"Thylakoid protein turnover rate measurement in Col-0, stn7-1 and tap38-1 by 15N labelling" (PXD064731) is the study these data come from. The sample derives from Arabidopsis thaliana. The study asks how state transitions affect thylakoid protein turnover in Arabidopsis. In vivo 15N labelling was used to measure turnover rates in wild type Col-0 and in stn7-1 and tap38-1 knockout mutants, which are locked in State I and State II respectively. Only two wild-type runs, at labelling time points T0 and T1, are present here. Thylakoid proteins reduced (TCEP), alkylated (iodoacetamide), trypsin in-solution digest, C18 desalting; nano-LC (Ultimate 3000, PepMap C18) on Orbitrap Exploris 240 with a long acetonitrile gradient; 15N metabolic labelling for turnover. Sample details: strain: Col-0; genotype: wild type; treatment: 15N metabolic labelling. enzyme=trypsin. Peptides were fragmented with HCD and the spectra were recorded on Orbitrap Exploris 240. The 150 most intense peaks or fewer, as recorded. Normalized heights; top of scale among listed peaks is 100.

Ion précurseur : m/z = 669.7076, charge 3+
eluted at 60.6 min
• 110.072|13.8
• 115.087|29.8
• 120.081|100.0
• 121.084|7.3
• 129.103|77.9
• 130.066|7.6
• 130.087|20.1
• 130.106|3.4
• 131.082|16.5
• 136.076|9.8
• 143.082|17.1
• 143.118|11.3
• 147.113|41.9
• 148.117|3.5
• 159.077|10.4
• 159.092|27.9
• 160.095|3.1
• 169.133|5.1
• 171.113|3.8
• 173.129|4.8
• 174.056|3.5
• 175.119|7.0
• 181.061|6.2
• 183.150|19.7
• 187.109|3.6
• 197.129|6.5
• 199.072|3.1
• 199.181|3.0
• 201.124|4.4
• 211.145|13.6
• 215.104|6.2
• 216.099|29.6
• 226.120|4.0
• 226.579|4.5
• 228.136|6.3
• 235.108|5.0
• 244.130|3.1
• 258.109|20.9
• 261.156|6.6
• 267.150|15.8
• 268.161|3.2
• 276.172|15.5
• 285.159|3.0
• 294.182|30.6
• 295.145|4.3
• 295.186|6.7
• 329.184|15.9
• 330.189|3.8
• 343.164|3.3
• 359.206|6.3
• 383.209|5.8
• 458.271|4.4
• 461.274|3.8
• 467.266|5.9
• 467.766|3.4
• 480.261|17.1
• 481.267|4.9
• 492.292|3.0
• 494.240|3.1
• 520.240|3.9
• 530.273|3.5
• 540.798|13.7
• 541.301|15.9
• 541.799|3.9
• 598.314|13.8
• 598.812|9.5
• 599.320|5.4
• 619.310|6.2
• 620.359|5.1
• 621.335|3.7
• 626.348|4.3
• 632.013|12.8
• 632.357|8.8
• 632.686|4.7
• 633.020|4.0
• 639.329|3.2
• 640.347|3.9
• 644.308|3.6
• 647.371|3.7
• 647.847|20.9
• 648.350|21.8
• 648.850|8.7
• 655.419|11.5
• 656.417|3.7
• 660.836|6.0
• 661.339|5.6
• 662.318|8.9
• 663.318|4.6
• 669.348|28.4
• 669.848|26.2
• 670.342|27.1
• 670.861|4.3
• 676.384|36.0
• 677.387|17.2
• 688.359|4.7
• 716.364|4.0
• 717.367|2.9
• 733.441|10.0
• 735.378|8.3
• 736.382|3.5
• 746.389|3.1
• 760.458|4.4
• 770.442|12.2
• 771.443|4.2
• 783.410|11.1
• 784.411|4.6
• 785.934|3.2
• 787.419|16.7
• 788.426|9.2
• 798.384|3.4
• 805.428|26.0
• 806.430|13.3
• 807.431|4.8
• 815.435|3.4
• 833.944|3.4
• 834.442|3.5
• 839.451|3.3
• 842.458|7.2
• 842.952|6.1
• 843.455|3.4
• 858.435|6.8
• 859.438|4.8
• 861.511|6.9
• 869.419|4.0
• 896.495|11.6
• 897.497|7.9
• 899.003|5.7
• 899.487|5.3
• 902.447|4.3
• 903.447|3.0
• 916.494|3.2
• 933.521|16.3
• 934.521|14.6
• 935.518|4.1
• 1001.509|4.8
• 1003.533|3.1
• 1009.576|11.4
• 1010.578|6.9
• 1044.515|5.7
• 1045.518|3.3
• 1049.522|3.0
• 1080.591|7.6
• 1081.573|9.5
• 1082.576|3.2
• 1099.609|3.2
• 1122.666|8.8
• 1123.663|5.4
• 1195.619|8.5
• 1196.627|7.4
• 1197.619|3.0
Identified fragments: 110.072 = immonium H, 129.103 = y1-H2O+, 130.087 = y1-NH3+, 130.106 = y1-H2O+ iso1, 131.082 = y2++, 147.113 = y1+, 148.117 = y1+ iso1, 183.150 = a2+, 211.145 = b2+, 244.130 = y2-NH3+, 261.156 = y2+, 461.274 = y4+, 541.301 = y10-H2O++, 541.799 = y10-H2O++ iso1, 632.013 = y17+++, 647.371 = y6+, 760.458 = y7+, 833.944 = y15-NH3++, 834.442 = y15-NH3++ iso1, 842.458 = y15++, 842.952 = y15++ iso1, 843.455 = y15++ iso2, 861.511 = y8+, 899.003 = y16++, 1009.576 = b9+, 1010.578 = b9+ iso1, 1099.609 = y10+
Putative peptide: LPLNDLEITHTLSVSLNK 99%
Modifications: none; Precursor mass error: -1.9 ppm; Share of listed intensity explained: 22%; Bonds covered: 11 of 17; Observed mass: 2006.101 Da; Residues the ladder does not order: N4-I8, S13-V14, S15-L16
Apparently also in the isolation window: SQLLLLC(cam)YSLK (2+, m/z 669.38): 216.099 = b2+, 329.184 = b3+, 783.410 = y6+, 896.495 = y7+, 1122.666 = y9+